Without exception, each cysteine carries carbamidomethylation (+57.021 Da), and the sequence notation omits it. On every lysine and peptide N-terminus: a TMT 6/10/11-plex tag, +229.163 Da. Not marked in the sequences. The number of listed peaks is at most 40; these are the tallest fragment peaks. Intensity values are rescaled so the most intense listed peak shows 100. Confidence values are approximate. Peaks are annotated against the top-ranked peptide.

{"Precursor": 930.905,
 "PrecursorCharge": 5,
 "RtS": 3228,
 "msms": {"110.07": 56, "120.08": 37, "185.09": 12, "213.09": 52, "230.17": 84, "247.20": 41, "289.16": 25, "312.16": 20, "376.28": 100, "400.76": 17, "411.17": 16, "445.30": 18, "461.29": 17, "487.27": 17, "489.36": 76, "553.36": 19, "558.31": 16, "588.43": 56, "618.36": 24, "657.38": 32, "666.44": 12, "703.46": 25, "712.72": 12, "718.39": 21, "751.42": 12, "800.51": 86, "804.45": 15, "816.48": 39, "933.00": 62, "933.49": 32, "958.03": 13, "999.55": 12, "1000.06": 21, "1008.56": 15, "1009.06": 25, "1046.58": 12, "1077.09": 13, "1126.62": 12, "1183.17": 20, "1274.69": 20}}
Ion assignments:
- y1 +K, 376.28
- y2 +L, 489.36
- y3 +V, 588.43
- y4 +D, 703.46
- y5 +P, 800.51
- y5^2, 400.76
- b2 +QE, 487.27
- b3 +A, 558.31
- b4 +V, 657.38
- b5 +F, 804.45
- b6 +E, 933.49
- b7 +I, 1046.58
- b9 +LD, 1274.69
- b10^2 +K, 816.48
- b13^2 +PGE, 958.03
- b14^2 +T, 1008.56
- b15^2 +H, 1077.09
- b15^3, 718.39
- b16^2 +V, 1126.62
- b16^3, 751.42
- b17^2 +I, 1183.17
- b14-18^2, 999.55
- internal PD-28, 185.09
- internal PD, 213.09
- internal PDV, 312.16
- Imm-H, 110.07
- Imm-F, 120.08
- whole tag, 230.17
- b14-18^2 isotope, 1000.06
- b14^2 isotope, 1009.06
Proposed peptides:
  QEAVFEILDKPGETHVIPYEM(ox)LHVTPPM(ox)SAPDVLK [near certain]
Calculated mass: 4649.4734 Da; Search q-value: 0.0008; Precursor neutral mass: 4649.489 Da

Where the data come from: Taxon: Mus musculus. Experimental condition: strain: C57BL/6 background; material: tibialis anterior muscle; health: mixed: healthy and Duchenne muscular dystrophy models; time: 80 weeks of age; multiplexed genotypes: wild type, mdx, mdx52 (3 mice each); fraction: IEF fraction 54. Protease: trypsin. MS instrument: Q Exactive | fragmentation: HCD.